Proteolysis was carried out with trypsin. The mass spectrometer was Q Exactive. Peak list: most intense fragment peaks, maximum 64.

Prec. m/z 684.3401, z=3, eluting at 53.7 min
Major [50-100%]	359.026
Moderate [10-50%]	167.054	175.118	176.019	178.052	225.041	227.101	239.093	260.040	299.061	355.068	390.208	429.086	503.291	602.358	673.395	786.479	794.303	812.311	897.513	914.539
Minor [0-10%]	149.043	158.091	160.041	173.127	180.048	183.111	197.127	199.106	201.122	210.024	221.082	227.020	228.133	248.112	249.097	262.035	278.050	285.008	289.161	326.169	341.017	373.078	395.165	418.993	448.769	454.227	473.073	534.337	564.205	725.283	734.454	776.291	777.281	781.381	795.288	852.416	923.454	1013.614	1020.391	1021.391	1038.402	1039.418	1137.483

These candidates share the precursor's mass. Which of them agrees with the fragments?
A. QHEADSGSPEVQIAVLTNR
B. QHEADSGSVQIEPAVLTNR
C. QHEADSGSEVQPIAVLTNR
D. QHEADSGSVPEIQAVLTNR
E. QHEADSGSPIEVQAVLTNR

Answer: A
Series b and y, matched ions: 14 for A, 9 for B, 10 for C, 11 for D and 9 for E.

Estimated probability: 0.99
Fragment matches: y1-NH3 at 158.091 | y1 at 175.118 | b2-H2O at 248.112 | b2-NH3 at 249.097 | y2 at 289.161 | internal-PEV at 326.169 | y3 at 390.208 | b3 at 395.165 | y8-H2O²⁺ at 448.769 | internal-PEVQ at 454.227 | y4 at 503.291 | b5-NH3 at 564.205 | y5 at 602.358 | y6 at 673.395 | b7 at 725.283 | y7 at 786.479 | b8-H2O at 794.303 | b8-NH3 at 795.288 | b8 at 812.311 | y8-NH3 at 897.513 | y8 at 914.539 | y9 at 1013.614 | b10-H2O at 1020.391 | b10-NH3 at 1021.391 | b10 at 1038.402 | b11 at 1137.483